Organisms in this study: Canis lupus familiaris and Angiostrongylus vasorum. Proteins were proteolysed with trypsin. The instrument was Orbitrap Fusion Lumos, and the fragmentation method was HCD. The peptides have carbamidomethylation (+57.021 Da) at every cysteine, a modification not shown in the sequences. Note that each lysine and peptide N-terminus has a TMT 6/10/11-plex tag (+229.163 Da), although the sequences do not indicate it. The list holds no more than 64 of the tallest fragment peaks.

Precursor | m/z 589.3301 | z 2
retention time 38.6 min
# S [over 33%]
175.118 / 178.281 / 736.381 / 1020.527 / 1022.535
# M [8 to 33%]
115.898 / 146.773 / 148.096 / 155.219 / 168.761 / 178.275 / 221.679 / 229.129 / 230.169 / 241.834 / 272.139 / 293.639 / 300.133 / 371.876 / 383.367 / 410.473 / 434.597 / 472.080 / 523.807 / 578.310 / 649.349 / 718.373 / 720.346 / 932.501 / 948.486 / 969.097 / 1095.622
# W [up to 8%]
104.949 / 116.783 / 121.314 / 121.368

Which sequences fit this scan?
GQYASPVAR
Match probability: 99%
Not ruled out: none

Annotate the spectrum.
- y1+, 175.118
- y2-NH3+, 229.129
- intact tag, 230.169
- b3+, 578.310
- b4+, 649.349
- b5-H2O+, 718.373
- b5+, 736.381
- b7+, 932.501

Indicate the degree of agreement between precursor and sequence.
The error is +0.2 ppm relative to the theoretical m/z of 589.3300.

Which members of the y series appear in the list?
y1.